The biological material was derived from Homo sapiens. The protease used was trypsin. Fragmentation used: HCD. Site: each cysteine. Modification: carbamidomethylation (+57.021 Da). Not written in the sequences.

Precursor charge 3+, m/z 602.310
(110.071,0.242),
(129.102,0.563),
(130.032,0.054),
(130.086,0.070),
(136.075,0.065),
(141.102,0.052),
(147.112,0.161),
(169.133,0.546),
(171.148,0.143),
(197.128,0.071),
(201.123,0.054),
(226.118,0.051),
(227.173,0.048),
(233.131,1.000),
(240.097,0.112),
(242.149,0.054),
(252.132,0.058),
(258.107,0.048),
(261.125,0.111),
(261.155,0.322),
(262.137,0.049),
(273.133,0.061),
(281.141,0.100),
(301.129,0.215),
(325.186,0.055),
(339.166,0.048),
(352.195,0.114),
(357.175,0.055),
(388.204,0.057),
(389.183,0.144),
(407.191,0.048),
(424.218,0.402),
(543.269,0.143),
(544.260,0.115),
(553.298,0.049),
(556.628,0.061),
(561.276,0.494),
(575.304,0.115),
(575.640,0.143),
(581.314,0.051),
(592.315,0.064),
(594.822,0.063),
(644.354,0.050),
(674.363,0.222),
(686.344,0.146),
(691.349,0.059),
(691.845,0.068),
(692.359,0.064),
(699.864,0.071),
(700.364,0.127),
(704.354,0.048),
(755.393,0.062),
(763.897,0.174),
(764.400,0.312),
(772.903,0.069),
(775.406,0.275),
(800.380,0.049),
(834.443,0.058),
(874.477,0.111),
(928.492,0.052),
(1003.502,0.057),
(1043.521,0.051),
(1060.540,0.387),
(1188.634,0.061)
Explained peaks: 147.112 -> y(1) +K; 261.155 -> y(2) +N; 424.218 -> y(3) +Y; 561.276 -> y(4) +H; 281.141 -> y(4)^2; 674.363 -> y(5) +I; 775.406 -> y(6) +T; 388.204 -> y(6)^2; 874.477 -> y(7) +V; 1060.540 -> y(9) +GE; 1188.634 -> y(10) +K; 594.822 -> y(10)^2; 644.354 -> y(11)^2 +V; 553.298 -> y(14)^3 +IQE; 261.125 -> b(2) +M(ox)I; 389.183 -> b(3) +Q; 691.349 -> b(12)^2; 129.102 -> y(1)-18; 130.086 -> y(1)-17; 407.191 -> y(3)-17; 543.269 -> y(4)-18; 1043.521 -> y(9)-17; 699.864 -> y(12)-18^2; 700.364 -> y(12)-17^2; 764.400 -> y(13)-17^2; 197.128 -> b(2)-64; 325.186 -> b(3)-64; 233.131 -> a(2); 201.123 -> internal VT; 240.097 -> internal QE-18; 242.149 -> internal IQ; 258.107 -> internal QE; 273.133 -> internal HY-28; 301.129 -> internal HY; 339.166 -> internal QEV-18; 352.195 -> internal TIH; 357.175 -> internal QEV; 110.071 -> immonium H; 136.075 -> immonium Y; 691.845 -> b(12)^2+i
Leading candidate: M(ox)IQEVKGEVTIHYNK, 99%
PTMs: oxidation on M1
Formula: C79H129N21O25S
Calculated monoisotopic mass: 1803.9189 Da
Cleavages seen: 13 of 14
Species: Homo sapiens
Precursor neutral mass: 1803.908 Da
Residues whose order the peaks leave open: G7-E8